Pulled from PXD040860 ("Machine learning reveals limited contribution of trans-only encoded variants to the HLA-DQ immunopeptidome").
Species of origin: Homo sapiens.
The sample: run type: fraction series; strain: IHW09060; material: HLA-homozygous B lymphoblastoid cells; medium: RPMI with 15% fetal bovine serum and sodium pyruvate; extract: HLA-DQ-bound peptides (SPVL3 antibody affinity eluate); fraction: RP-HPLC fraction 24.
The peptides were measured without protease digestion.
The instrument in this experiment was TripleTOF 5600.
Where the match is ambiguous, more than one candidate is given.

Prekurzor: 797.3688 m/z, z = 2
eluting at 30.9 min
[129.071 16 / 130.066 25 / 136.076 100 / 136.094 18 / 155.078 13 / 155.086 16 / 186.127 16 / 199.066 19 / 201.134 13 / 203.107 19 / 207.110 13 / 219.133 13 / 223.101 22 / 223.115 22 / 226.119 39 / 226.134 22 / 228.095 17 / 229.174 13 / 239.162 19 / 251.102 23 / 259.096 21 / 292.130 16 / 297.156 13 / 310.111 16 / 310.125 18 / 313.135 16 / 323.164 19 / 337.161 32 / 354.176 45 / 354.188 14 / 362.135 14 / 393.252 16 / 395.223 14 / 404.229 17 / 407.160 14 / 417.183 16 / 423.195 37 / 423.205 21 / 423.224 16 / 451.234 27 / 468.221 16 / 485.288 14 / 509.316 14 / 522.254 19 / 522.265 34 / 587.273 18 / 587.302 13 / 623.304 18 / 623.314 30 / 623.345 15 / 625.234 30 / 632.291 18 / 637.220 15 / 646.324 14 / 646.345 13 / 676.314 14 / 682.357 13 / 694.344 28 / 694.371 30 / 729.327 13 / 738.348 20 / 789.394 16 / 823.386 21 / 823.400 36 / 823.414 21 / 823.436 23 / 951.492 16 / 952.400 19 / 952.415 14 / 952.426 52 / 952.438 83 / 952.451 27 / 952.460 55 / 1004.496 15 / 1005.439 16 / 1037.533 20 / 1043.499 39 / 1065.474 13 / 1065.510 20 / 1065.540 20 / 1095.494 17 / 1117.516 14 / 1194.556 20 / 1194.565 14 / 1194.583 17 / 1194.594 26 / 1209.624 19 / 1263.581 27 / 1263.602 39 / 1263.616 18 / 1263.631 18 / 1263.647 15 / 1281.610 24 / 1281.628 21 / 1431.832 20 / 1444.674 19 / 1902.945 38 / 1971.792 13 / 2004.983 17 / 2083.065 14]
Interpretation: HDGIVTAEELESYM (near certain)
Modified residues: none | Calculated mass: 1592.7028 Da | Cleavages seen: 11 of 13
Assignments:
* 136.076 = immonium Y
* 952.438 = b9+
* 423.195 = b4+
* 823.400 = b8+
* 522.265 = b5+
* 623.314 = b6+
* 694.344 = b7+
* 1263.581 = b12-H2O+
* 1281.610 = b12+
* 1037.533 = a10+
* 1065.510 = b10+
* 1444.674 = b13+
* 632.291 = b12-H2O++
* 310.111 = b3+
* 1194.565 = b11+